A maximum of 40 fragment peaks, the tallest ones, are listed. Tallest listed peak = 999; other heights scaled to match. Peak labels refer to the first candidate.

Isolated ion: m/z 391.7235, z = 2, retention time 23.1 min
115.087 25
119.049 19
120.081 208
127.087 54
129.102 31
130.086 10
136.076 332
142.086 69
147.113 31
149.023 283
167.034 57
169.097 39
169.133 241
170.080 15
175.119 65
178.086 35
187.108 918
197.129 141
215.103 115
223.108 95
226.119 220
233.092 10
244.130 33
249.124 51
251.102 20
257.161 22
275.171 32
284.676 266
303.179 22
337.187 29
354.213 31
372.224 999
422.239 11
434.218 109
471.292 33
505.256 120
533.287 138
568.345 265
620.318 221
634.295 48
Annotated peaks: 147.11: y1, 275.17: y2, 372.22: y3, 471.29: y4, 568.35: y5, 284.68: y5++, 215.10: b2, 129.10: y1-H2O, 130.09: y1-NH3, 257.16: y2-H2O, 354.21: y3-H2O, 187.11: a2, 169.13: internal VP-CO, 197.13: internal VP, 226.12: internal PQ, 422.24: internal PVPQ
Best match: DVPVPQK - 0.99
PTMs: none; Elemental formula: C35H59N9O11; Theoretical neutral mass: 781.4334 Da; Intensity explained: 62%

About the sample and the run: Taxonomy: Toxoplasma gondii RH. The peptides come from proteins digested with trypsin. Run on Q Exactive.